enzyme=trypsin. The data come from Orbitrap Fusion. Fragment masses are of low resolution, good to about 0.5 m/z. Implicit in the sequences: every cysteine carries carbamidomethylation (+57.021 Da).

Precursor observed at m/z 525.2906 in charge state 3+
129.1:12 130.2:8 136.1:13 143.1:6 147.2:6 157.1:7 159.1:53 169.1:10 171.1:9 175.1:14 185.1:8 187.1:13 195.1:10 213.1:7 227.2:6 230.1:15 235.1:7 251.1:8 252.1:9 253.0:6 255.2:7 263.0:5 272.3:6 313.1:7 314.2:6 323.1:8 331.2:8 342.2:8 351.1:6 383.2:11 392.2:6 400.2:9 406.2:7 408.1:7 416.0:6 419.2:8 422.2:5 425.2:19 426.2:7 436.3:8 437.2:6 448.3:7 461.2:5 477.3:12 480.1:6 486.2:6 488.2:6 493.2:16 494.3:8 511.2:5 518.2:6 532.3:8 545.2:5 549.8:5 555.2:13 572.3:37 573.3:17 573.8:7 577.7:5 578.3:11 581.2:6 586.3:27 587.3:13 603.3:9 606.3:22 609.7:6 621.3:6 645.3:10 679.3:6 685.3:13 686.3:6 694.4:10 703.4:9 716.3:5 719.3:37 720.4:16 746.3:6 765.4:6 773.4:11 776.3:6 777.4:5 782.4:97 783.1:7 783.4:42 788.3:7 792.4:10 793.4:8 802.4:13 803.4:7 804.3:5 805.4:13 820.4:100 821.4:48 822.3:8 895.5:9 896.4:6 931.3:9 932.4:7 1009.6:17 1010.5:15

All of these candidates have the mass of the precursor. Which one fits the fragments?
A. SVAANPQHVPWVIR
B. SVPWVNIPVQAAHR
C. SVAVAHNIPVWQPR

SVAVAHNIPVWQPR, choice C.

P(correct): 0.99
Fragment assignments: y6+ (782.4), y4+ (586.3), y8+ (1009.6), a3+ (230.1), y1+ (175.1), b2+ (187.1), y5+ (685.3), y4+ isotope (587.3), y3-NH3+ or y9+++ (383.2), b2-H2O+ (169.1), y12++ (694.4), b8+ (792.4), y7+ (895.5), y3+ (400.2), y9++ (573.8), y7++ (448.3), y7+ isotope (896.4), y2+ (272.3), y5+ isotope (686.3), y6-NH3+ (765.4), b7+ (679.3)